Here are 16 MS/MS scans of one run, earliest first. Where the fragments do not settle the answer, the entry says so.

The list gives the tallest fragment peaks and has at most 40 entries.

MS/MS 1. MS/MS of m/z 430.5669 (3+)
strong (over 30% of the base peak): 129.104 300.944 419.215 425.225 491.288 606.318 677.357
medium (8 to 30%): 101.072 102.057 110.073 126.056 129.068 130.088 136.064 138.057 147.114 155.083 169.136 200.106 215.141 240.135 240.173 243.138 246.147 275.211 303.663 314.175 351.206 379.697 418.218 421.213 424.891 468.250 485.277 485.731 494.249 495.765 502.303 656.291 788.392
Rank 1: [Carbamyl]-KIEAQADSEKK
Posterior probability: 90%
Mods: carbamylation on the N-terminus
Theoretical neutral mass: 1288.6623 Da
Intensity explained: 57%
Bonds covered: 6 of 10
Stretches of unproven order: K1-A4, S8-E9
Annotated peaks: 101.072: imm Q; 102.057: imm E; 129.104: y1-H2O+; 130.088: y1-NH3+; 147.114: y1+; 246.147: y4++; 275.211: y2+; 303.663: y5++; 314.175: internal-IEA; 424.891: p-NH3+++; 425.225: p-NH3+++ M+1; 468.250: b4-NH3+; 485.277: b4+; 491.288: y4+; 494.249: y9-H2O++; 606.318: y5+; 677.357: y6+; 788.392: y7-NH3+

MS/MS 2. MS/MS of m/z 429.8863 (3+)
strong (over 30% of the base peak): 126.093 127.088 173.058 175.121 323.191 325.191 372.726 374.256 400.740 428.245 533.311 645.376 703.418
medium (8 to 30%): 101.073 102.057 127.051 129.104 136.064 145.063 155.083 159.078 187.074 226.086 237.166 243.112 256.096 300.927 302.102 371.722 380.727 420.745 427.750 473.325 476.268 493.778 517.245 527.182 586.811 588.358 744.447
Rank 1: N[Deamidated]GENQVGDVAKR
Posterior probability: 99%
Mods: deamidation on N1
Theoretical neutral mass: 1286.6215 Da
Intensity explained: 57%
Bonds covered: 9 of 11
Stretches of unproven order: N4-Q5, A10-K11
Annotated peaks: 101.073: imm Q; 102.057: imm E; 145.063: a2+; 159.078: internal-GE-CO; 173.058: b2+; 175.121: y1+; 187.074: internal-GE; 237.166: y4++; 243.112: internal-NQ; 302.102: b3+; 323.191: y6++; 372.726: y7++; 374.256: y3+; 427.750: y8-H2O++; 428.245: y8-NH3++; 473.325: y4+; 493.778: y9++; 527.182: b5-NH3+; 586.811: y11++; 588.358: y5+; 645.376: y6+; 744.447: y7+

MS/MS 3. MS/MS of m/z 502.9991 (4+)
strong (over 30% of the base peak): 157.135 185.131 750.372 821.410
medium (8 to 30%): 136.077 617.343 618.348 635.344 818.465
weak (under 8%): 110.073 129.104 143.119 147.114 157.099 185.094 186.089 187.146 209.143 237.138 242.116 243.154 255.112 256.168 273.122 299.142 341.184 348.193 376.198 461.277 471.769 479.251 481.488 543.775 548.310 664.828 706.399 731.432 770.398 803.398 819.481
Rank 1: SPGIYYNQENDKN[Deamidated]GRPR
Posterior probability: 75%
Alternatives: SPGIYYNQEN[Deamidated]DKNGRPR (10%)
Annotated peaks, taking the likeliest candidate: 136.077: imm Y; 157.099: a2+; 185.094: b2+; 242.116: b3+; 243.154: y4++; 479.251: y8++; 543.775: y9++; 664.828: y11++

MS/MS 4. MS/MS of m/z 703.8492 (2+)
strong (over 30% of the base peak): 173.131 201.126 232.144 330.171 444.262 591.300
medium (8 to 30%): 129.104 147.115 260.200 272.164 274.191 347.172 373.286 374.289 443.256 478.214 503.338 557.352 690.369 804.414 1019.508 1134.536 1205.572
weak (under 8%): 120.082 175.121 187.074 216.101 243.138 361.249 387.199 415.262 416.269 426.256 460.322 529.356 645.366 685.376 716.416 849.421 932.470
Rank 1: SIADSQNVIMDGR via the M+1 peak
Posterior probability: 99%
Mods: none
Theoretical neutral mass: 1404.6667 Da
Intensity explained: 58%
Bonds covered: 11 of 12
Stretches of unproven order: S1-I2
Annotated peaks: 173.131: a2+; 175.121: y1+; 187.074: internal-AD; 201.126: b2+; 216.101: internal-SQ; 232.144: y2+; 272.164: b3+; 347.172: y3+; 478.214: y4+; 591.300: y5+; 690.369: y6+; 804.414: y7+; 932.470: y8+; 1019.508: y9+; 1134.536: y10+; 1205.572: y11+

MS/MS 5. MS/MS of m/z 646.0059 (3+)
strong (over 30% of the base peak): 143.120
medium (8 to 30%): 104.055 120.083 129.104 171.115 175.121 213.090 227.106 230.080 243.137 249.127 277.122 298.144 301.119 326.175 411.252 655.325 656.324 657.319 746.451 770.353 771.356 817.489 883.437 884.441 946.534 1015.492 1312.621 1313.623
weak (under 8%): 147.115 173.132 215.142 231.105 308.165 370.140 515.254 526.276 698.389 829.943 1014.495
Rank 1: FEAGISM[Oxidation]DIQKPDLPTR via the M+2 peak
Posterior probability: 25%
Annotated peaks: 104.055: imm M; 120.083: imm F; 175.121: y1+; 249.127: a2+; 277.122: b2+; 698.389: y6+

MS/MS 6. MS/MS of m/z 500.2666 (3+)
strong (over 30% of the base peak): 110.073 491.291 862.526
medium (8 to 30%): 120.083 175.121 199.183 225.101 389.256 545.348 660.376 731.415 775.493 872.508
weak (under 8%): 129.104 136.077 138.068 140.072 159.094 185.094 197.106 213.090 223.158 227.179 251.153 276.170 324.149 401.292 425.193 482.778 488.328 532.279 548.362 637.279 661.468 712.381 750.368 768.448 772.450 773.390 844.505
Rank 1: ETTWHIAN[Deamidated]GVITR
Posterior probability: 99%
Mods: deamidation on N8
Theoretical neutral mass: 1497.7576 Da
Intensity explained: 44%
Bonds covered: 8 of 12
Stretches of unproven order: E1-H5
Annotated peaks: 110.073: imm H; 159.094: imm W; 175.121: y1+; 213.090: b2-H2O+; 223.158: internal-HI-CO; 251.153: internal-HI; 276.170: y2+; 324.149: internal-WH; 389.256: y3+; 488.328: y4+; 545.348: y5+; 637.279: b5-H2O+; 660.376: y6+; 731.415: y7+; 750.368: b6-H2O+; 844.505: y8+

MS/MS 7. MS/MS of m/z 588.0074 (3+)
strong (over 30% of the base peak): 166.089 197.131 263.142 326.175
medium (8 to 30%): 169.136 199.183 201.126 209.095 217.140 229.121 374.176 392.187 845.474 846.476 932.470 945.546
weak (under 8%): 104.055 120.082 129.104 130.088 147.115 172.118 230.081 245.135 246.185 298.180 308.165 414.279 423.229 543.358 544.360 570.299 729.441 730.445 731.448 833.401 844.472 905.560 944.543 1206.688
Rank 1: IIDNVN[Deamidated]SVSYLKPGLK via the M+1 peak
Posterior probability: 30%
Alternatives: IIDN[Deamidated]VNSVSYLKPGLK via the M+1 peak (5%)
Annotated peaks, taking the likeliest candidate: 129.104: y1-H2O+; 130.088: y1-NH3+; 147.115: y1+; 199.183: a2+; 414.279: y4+; 905.560: y8+; 1206.688: y11+

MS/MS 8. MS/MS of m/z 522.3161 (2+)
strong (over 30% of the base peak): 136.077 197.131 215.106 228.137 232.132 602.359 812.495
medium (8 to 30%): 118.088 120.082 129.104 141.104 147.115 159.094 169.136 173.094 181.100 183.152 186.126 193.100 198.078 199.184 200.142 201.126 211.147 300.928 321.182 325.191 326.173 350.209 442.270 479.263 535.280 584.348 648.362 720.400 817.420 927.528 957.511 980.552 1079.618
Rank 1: KTSATLPINV
Posterior probability: 80%
Annotated peaks: 118.088: y1+; 215.106: y2-NH3+; 232.132: y2+; 325.191: internal-PIN; 350.209: b7++; 442.270: y4+; 584.348: b6-H2O+; 602.359: b6+; 812.495: b8+

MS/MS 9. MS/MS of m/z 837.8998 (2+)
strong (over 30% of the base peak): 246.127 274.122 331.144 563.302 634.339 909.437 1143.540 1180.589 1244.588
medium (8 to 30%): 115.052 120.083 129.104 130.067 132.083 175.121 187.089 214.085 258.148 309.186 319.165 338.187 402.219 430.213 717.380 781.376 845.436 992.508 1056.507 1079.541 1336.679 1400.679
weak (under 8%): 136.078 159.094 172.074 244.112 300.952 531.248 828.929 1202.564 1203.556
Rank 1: SWGVTSFQM[Oxidation]APQYR via the M+1 peak
Posterior probability: 99%
Mods: oxidation on M9
Theoretical neutral mass: 1672.7668 Da
Intensity explained: 82%
Bonds covered: 11 of 13
Stretches of unproven order: S1-W2, P11-Q12
Annotated peaks: 120.083: imm F; 136.078: imm Y; 159.094: imm W; 175.121: y1+; 244.112: internal-WG; 246.127: a2+; 258.148: internal-GVT; 274.122: b2+; 331.144: b3+; 338.187: y2+; 402.219: a4+; 430.213: b4+; 563.302: y4+; 634.339: y5+; 717.380: y6-CH4SO+; 781.376: y6+; 845.436: y7-CH4SO+; 909.437: y7+; 992.508: y8-CH4SO+; 1056.507: y8+; 1079.541: y9-CH4SO+; 1143.540: y9+; 1180.589: y10-CH4SO+; 1244.588: y10+; 1336.679: y12-CH4SO+; 1400.679: y12+

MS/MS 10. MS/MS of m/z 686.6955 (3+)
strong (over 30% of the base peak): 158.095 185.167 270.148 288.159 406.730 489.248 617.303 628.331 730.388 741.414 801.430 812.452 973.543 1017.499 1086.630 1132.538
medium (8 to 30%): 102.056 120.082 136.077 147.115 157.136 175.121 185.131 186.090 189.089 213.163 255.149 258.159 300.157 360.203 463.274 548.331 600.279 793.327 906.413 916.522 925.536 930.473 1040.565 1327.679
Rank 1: TRPSWIAIDSEAIQENAR via the M+1 peak
Posterior probability: 99%
Mods: none
Theoretical neutral mass: 2056.0338 Da
Intensity explained: 65%
Bonds covered: 13 of 17
Stretches of unproven order: T1-R2, P3-W5, N16-A17
Annotated peaks: 102.056: imm E; 157.136: internal-IA-CO; 158.095: y1-NH3+; 175.121: y1+; 185.131: internal-IA; 186.090: internal-NA; 258.159: b2+; 300.157: internal-AID; 360.203: y3+; 406.730: b7++; 463.274: b8++; 489.248: y4+; 600.279: y5-NH3+; 617.303: y5+; 628.331: b5+; 730.388: y6+; 741.414: b6+; 801.430: y7+; 812.452: b7+; 925.536: b8+; 930.473: y8+; 1017.499: y9+; 1040.565: b9+; 1132.538: y10+; 1327.679: b12+

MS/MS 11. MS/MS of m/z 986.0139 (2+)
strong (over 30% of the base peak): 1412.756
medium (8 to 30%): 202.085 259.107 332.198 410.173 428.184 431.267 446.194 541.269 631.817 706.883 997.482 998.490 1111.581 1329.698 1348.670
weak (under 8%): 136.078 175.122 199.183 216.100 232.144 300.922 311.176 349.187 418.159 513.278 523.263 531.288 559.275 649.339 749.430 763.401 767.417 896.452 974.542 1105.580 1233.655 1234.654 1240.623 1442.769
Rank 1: ETNTLPEN[Ammonia-loss]GAIVTSIVSSR
Posterior probability: 35%
Annotated peaks: 175.122: y1+; 216.100: internal-TN; 349.187: y3+; 428.184: b4-H2O+; 446.194: b4+; 531.288: a5+; 541.269: b5-H2O+; 559.275: b5+; 706.883: y14++; 749.430: y7+; 1412.756: y14+

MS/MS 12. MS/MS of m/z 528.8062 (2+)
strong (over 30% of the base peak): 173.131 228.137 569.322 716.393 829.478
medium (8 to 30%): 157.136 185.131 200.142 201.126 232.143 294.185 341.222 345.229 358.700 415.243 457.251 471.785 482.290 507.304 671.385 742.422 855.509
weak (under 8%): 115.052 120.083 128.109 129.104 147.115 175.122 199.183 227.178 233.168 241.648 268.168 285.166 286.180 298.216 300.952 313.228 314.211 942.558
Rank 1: [Carbamyl]-AILFSHLGR
Posterior probability: 85%
Mods: carbamylation on the N-terminus
Theoretical neutral mass: 1055.5876 Da
Intensity explained: 60%
Bonds covered: 8 of 8
Stretches of unproven order: none
Annotated peaks: 115.052: b1+; 120.083: imm F; 175.122: y1+; 199.183: internal-IL-CO; 200.142: a2+; 227.178: internal-IL; 228.137: b2+; 232.143: y2+; 241.648: y4++; 285.166: y5++; 313.228: a3+; 341.222: b3+; 345.229: y3+; 358.700: y6++; 415.243: y7++; 471.785: y8++; 482.290: y4+; 569.322: y5+; 716.393: y6+; 829.478: y7+; 942.558: y8+

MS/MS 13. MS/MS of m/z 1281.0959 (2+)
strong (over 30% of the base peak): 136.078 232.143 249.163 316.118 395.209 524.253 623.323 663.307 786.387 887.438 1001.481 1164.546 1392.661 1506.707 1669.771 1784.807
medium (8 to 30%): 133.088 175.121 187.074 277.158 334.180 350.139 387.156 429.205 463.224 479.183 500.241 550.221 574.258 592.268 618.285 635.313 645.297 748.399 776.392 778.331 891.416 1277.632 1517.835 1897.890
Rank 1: LYGEEALDYNDIYNTYVEYGR via the M+1 peak
Posterior probability: 99%
Mods: none
Theoretical neutral mass: 2559.1442 Da
Intensity explained: 91%
Bonds covered: 19 of 20
Stretches of unproven order: L1-Y2
Annotated peaks: 136.078: imm Y; 175.121: y1+; 187.074: internal-GE; 232.143: y2+; 249.163: a2+; 277.158: b2+; 316.118: internal-GEE; 334.180: b3+; 350.139: internal-YGE; 387.156: internal-GEEA; 395.209: y3+; 429.205: internal-EALD; 463.224: b4+; 479.183: internal-YGEE; 524.253: y4+; 574.258: b5-H2O+; 592.268: b5+; 623.323: y5+; 635.313: a6+; 645.297: b6-H2O+; 663.307: b6+; 748.399: a7+; 776.392: b7+; 786.387: y6+; 887.438: y7+; 891.416: b8+; 1001.481: y8+; 1164.546: y9+; 1277.632: y10+; 1392.661: y11+; 1506.707: y12+; 1669.771: y13+; 1784.807: y14+; 1897.890: y15+

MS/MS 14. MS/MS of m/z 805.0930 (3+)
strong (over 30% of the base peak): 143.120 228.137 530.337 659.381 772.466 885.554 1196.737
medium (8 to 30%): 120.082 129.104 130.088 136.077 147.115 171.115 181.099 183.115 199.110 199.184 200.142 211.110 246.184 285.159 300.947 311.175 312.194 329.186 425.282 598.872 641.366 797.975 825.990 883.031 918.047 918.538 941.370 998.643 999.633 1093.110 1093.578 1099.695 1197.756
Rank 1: LNTFTDGTEITPTLLIENGIVK with an aluminium ion in place of three protons (+23.958 Da) (unlocalised)
Posterior probability: 40%
Annotated peaks: 120.082: imm F; 129.104: y1-H2O+; 130.088: y1-NH3+; 143.120: internal-GI-CO; 147.115: y1+; 171.115: internal-GI; 181.099: internal-TP-H2O; 199.110: internal-TP; 200.142: a2+; 211.110: b2-NH3+; 228.137: b2+; 246.184: y2+; 285.159: internal-NGI; 311.175: b3-H2O+; 312.194: internal-ITP; 329.186: b3+; 425.282: internal-PTLL; 530.337: y5+; 598.872: y11++; 641.366: y6-H2O+; 659.381: y6+; 772.466: y7+; 885.554: y8+; 998.643: y9+; 1093.578: y20++; 1099.695: y10+; 1196.737: y11+

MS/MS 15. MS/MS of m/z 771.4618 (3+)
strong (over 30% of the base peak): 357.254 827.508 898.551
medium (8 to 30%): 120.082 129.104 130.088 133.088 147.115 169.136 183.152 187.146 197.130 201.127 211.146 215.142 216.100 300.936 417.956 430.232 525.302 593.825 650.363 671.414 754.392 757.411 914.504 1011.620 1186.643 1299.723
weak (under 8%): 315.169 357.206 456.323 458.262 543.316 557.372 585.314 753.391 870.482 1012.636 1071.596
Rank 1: LTNTLTDKIADLLAGVNTVPIK via the M+2 peak
Posterior probability: 99%
Mods: none
Theoretical neutral mass: 2309.3206 Da
Intensity explained: 80%
Bonds covered: 13 of 21
Stretches of unproven order: L1-T2, N3-T4, T6-A10, G15-V16, P20-I21
Annotated peaks: 129.104: y1-H2O+; 130.088: y1-NH3+; 147.115: y1+; 183.152: internal-PI-CO; 187.146: a2+; 197.130: b2-H2O+; 201.127: internal-TV; 211.146: internal-PI; 215.142: b2+; 216.100: internal-TN; 315.169: internal-VNT; 357.254: y3+; 430.232: b4+; 456.323: y4+; 458.262: internal-LTDK; 525.302: b5-H2O+; 543.316: b5+; 557.372: y5+; 585.314: b11-NH3++; 593.825: b11++; 650.363: b12++; 671.414: y6+; 827.508: y8+; 870.482: b8-NH3+; 898.551: y9+; 1011.620: y10+; 1071.596: b10+; 1186.643: b11+; 1299.723: b12+

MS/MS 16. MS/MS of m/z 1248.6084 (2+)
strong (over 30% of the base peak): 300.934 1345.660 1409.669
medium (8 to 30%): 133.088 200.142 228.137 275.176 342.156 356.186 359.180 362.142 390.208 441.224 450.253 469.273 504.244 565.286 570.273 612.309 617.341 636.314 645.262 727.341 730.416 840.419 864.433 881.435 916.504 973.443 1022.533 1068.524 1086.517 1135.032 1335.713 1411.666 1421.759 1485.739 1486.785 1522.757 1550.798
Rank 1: QVMVEFFEPDM[Oxidation]PIWLINDAGK via the M+1 peak
Posterior probability: 80%
Alternatives: Q[Deamidated]VMVEFFEPDM[Oxidation]PIWLINDAGK (5%)
Annotated peaks, taking the likeliest candidate: 200.142: a2+; 228.137: b2+; 275.176: y3+; 342.156: b3-NH3+; 359.180: b3+; 390.208: y4+; 441.224: b4-NH3+; 504.244: y5+; 570.273: b5-NH3+; 617.341: y6+; 730.416: y7+; 881.435: b7+; 916.504: y8+; 1421.759: y13-CH4SO+; 1485.739: y13+; 1550.798: y14-CH4SO+

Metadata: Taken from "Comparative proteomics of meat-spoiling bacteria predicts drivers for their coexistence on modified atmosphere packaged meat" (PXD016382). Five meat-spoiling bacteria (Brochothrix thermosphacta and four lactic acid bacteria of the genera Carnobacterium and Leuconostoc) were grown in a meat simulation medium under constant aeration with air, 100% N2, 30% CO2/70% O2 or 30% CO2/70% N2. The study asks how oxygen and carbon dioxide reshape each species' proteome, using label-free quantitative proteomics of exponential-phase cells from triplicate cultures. Experimental condition: material: bacterial cells; medium: meat simulation medium; time: exponential growth phase. Digestion protease: trypsin. MS2 spectra: HCD, acquired on Q Exactive HF-X.